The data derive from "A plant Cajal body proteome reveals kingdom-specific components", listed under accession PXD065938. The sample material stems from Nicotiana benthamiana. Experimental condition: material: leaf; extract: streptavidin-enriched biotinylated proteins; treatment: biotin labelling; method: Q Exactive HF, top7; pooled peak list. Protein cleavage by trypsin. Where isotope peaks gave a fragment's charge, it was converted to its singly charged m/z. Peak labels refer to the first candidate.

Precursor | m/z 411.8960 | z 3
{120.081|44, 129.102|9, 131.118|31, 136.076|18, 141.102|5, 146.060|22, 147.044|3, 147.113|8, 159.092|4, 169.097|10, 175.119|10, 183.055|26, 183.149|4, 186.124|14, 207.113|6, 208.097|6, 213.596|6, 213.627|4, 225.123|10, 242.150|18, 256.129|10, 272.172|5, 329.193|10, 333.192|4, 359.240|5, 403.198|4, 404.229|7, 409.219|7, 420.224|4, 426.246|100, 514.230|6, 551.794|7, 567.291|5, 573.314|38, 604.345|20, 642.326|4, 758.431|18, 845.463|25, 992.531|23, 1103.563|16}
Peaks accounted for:
| m/z | ion |
|---|---|
| 175.119 | y1 |
| 272.172 | y2 |
| 329.193 | y3 |
| 426.246 | y4 |
| 213.627 | y4++ |
| 573.314 | y5 |
| 758.431 | y6 |
| 845.463 | y7 |
| 992.531 | y8 |
| 242.150 | b2 |
| 409.219 | y4-NH3 |
| 1103.563 | y9-NH3 |
| 551.794 | y9-H2O++ |
| 225.123 | b2-NH3 |
| 333.192 | K[+57.0215]F internal |
| 420.224 | FSK[+57.0215] internal |
| 567.291 | FSK[+57.0215]F internal |
| 120.081 | F immonium |
Putative peptide: LQFSK[+57.0215]FPGPR
Confidence in the match: more likely than not
Measured neutral mass: 1232.666 Da